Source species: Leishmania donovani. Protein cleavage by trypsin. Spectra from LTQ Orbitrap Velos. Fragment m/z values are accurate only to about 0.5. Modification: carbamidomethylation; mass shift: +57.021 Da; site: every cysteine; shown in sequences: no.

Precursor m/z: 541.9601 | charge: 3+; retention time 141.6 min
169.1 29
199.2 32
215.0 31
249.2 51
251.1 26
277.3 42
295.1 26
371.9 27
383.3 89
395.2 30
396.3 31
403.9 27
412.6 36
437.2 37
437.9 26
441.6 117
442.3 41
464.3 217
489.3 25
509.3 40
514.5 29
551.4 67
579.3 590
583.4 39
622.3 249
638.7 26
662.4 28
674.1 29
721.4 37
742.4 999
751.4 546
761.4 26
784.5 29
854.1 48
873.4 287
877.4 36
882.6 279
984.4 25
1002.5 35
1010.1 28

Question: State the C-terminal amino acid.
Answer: Lysine, symbol K.

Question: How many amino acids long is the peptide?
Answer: Residues: 14.

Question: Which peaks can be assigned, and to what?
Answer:
- 199.2: a2
- 383.3: b3
- 437.2: y7 2+
- 441.6: b8 2+
- 464.3: y4
- 551.4: b5
- 579.3: y5
- 622.3: b6
- 742.4: y6
- 751.4: b7
- 873.4: y7
- 882.6: b8
- 984.4: y8-H2O
- 1002.5: y8

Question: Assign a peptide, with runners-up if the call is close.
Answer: LLRPAAEMYDGFLK
ID confidence: 99%
Alternative assignments: none